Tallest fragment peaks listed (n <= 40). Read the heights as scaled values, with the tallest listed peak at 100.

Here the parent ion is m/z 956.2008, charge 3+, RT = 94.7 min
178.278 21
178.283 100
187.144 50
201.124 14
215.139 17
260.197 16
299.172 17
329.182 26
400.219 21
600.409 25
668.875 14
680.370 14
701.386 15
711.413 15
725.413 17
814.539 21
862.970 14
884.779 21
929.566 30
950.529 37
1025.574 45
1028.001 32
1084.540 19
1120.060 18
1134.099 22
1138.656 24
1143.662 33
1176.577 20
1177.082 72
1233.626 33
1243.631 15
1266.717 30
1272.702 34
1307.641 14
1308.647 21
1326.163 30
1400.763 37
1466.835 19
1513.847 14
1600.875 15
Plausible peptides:
1. VRIDQVNSLLGASIQEDVDTIGGLILK, probability 0.99
Chemical formula: C125H216N34O42
Monoisotopic mass: 2865.5811 Da
Intensity explained: 53%
Measured neutral mass: 2865.581 Da
Stretches of unproven order: V1-V6, N7-L9, G11-A12, D17-V18, T20-I21, G22-L24, L26-K27
Annotation:
260.197	y2
187.144	y3^2
600.409	y6
814.539	y8
929.566	y9
1143.662	y11
1272.702	y12
1400.763	y13
1513.847	y14
1600.875	y15
711.413	b6
1025.574	b9
1138.656	b10
1266.717	b12
1466.835	b14
1134.099	b21^2
725.413	b14-NH3^2
950.529	prec-NH3^3
201.124	internal SL
215.139	internal TI
329.182	internal SIQ
400.219	internal ASIQ

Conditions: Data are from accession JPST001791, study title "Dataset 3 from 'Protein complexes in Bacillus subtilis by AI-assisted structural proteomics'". Origin (species): Bacillus subtilis subsp. subtilis str. 168. Cells crosslinked in suspension with DSSO, lysed; soluble proteome fractionated by protein SEC into pools; tryptic digestion; crosslinked peptides enriched by SCX and separated by peptide SEC; Orbitrap Fusion Lumos or Q Exactive HF LC-MS/MS. Sample conditions: strain: 168; material: cells, soluble proteome; treatment: in-cell crosslinking with DSSO; extract: crosslinked peptides enriched by cation exchange and size exclusion chromatography. Proteolysis was carried out with trypsin. Data were collected on Orbitrap Fusion Lumos.